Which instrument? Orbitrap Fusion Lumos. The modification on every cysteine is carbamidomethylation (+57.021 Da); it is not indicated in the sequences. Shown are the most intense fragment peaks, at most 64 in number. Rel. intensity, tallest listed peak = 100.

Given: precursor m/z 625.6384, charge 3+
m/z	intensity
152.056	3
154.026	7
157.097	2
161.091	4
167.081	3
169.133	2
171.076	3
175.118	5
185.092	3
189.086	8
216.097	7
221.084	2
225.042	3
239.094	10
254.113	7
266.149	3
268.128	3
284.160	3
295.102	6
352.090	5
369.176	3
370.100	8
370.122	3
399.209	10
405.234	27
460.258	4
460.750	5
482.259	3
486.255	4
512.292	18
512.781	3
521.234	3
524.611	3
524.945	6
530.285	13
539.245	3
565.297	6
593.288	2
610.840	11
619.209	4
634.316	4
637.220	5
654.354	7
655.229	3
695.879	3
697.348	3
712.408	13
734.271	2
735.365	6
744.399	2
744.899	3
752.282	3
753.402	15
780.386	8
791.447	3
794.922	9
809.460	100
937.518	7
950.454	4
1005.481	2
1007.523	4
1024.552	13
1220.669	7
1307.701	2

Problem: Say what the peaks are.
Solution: 175.118 [y1 +R] | 399.209 [y3 +SH] | 512.292 [y4 +I] | 712.408 [y6 +SI] | 809.460 [y7 +P] | 405.234 [y7²⁺] | 937.518 [y8 +Q] | 1024.552 [y9 +S] | 512.781 [y9²⁺] | 1220.669 [y11 +PV] | 610.840 [y11²⁺] | 1307.701 [y12 +S] | 654.354 [y12²⁺] | 753.402 [y14²⁺ +PT] | 189.086 [b2 +ST] | 370.100 [b3 +T(+79.97)] | 655.229 [b6 +PTS] | 752.282 [b7 +P] | 791.447 [y7-H2O] | 460.258 [y8-H2O²⁺] | 460.750 [y8-NH3²⁺] | 1007.523 [y9-NH3] | 695.879 [y13-H2O²⁺] | 744.399 [y14-H2O²⁺] | 794.922 [y15-H3PO4²⁺] | 171.076 [b2-H2O] | 352.090 [b3-H2O] | 369.176 [b4-H3PO4] | 637.220 [b6-H2O] | 734.271 [b7-H2O] | 161.091 [a2] | 157.097 [internal-SP-CO] | 167.081 [internal-SP-H2O] | 185.092 [internal-SP] | 216.097 [internal-SQ] | 266.149 [internal-SPV-H2O] | 284.160 [internal-SPV] | 482.259 [internal-PTSPV] | 744.899 [y14-H2O²⁺ M+1]

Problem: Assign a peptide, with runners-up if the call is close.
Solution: STT(+79.97)PTSPVSQPSIISHR (very likely)

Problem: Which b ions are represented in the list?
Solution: b2, b3, b6 and b7.